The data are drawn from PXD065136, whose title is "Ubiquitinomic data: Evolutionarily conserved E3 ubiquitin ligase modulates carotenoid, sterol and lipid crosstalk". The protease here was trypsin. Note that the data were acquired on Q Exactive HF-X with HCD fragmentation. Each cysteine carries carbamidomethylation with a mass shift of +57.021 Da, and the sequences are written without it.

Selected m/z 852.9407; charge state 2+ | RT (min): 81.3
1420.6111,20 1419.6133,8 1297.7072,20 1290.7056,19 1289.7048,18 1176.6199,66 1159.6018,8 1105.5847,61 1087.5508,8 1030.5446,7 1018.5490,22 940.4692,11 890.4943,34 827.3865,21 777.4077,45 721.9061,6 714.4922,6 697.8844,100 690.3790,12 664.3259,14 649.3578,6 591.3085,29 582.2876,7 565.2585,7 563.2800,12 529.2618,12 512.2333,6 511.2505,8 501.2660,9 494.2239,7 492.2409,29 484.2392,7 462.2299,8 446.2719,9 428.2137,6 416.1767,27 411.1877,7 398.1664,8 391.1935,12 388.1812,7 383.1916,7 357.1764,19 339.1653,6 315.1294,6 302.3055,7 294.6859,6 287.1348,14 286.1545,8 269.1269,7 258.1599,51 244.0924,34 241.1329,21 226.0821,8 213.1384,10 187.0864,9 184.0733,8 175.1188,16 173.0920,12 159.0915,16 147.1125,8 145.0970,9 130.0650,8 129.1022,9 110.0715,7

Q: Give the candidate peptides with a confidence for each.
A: TANELASQLSVVTSER - almost certain

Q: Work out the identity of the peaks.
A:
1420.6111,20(unassigned) 1419.6133,8(unassigned) 1297.7072,20(unassigned) 1290.7056,19(y12+ 13C) 1289.7048,18(y12+) 1176.6199,66(y11+) 1159.6018,8(y11-NH3+) 1105.5847,61(y10+) 1087.5508,8(unassigned) 1030.5446,7(unassigned) 1018.5490,22(y9+) 940.4692,11(unassigned) 890.4943,34(y8+) 827.3865,21(unassigned) 777.4077,45(y7+) 721.9061,6(unassigned) 714.4922,6(unassigned) 697.8844,100(unassigned) 690.3790,12(y6+) 664.3259,14(unassigned) 649.3578,6(unassigned) 591.3085,29(y5+) 582.2876,7(b6-H2O+) 565.2585,7(unassigned) 563.2800,12(unassigned) 529.2618,12(b5+) 512.2333,6(b5-NH3+) 511.2505,8(b5-H2O+) 501.2660,9(y9-NH3++) 494.2239,7(unassigned) 492.2409,29(y4+) 484.2392,7(unassigned) 462.2299,8(unassigned) 446.2719,9(unassigned) 428.2137,6(int ANEL) 416.1767,27(b4+) 411.1877,7(unassigned) 398.1664,8(b4-H2O+) 391.1935,12(y3+) 388.1812,7(a4+) 383.1916,7(unassigned) 357.1764,19(int NEL) 339.1653,6(int NEL-H2O) 315.1294,6(int ANE) 302.3055,7(unassigned) 294.6859,6(unassigned) 287.1348,14(b3+) 286.1545,8(y2-H2O+) 269.1269,7(b3-H2O+) 258.1599,51(unassigned) 244.0924,34(int NE) 241.1329,21(unassigned) 226.0821,8(int NE-H2O) 213.1384,10(unassigned) 187.0864,9(unassigned) 184.0733,8(unassigned) 175.1188,16(y1+) 173.0920,12(b2+) 159.0915,16(unassigned) 147.1125,8(unassigned) 145.0970,9(a2+) 130.0650,8(unassigned) 129.1022,9(unassigned) 110.0715,7(unassigned)
Further peaks fit a co-eluting peptide: WVGDCFIYTTSNNK (2+, m/z 852.89): 147.1125 y1+, 462.2299 y4+, 563.2800 y5+, 664.3259 y6+, 827.3865 y7+, 940.4692 y8+, 1419.6133 y12+